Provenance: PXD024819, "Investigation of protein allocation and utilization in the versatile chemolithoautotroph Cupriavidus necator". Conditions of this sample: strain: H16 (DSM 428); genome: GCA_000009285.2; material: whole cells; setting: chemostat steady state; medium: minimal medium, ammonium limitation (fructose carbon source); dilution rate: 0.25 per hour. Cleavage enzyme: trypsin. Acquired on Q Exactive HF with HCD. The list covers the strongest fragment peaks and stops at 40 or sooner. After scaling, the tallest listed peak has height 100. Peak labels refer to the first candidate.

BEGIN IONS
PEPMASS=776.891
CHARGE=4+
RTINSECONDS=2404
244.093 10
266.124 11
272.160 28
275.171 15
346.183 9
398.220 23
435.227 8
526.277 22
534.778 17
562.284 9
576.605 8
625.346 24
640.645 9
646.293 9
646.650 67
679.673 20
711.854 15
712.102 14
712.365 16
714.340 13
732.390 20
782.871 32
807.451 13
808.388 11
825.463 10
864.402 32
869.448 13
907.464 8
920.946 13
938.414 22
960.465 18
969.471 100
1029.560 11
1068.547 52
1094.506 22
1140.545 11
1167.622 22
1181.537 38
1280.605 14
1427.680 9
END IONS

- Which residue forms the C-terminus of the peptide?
  The residue is lysine (K).

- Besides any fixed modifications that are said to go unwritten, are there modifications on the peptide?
  No modifications to list.

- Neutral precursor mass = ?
  3103.535 Da, from (m/z − 1.00728) × 4.

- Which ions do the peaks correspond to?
  275.17 = y3 +AGK | 562.28 = y6 +SAE | 732.39 = y8 +GL | 869.45 = y9 +H | 435.23 = y9++ | 1427.68 = y14 | 714.34 = y14++ | 782.87 = y15++ +H | 864.40 = y16++ +Y | 576.61 = y16+++ | 920.95 = y17++ +L | 969.47 = y18++ +P | 646.65 = y18+++ | 679.67 = y19+++ +V | 1140.55 = y22++ +GAD | 711.85 = y27++++ | 398.22 = b3 +IFH | 526.28 = b4 +Q | 625.35 = b5 +V | 825.46 = b7 +SL | 1068.55 = b10 +GAD | 534.78 = b10++ | 1167.62 = b11 +V | 960.47 = y18-H2O++ | 807.45 = b7-H2O | 244.09 = int QD | 266.12 = int HQ | 712.10 = y27++++ isotope

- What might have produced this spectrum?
  IFHQVSLGADVPLYHTDVQDHGLSAEAGK, 0.99
Probably co-isolated: TAVVSGVC(+57.02)DGFIGNR [z=2] - 272.16 = b3 | 346.18 = y3 | 938.41 = y8 | 1094.51 = y10 | 1181.54 = y11 | 1280.61 = y12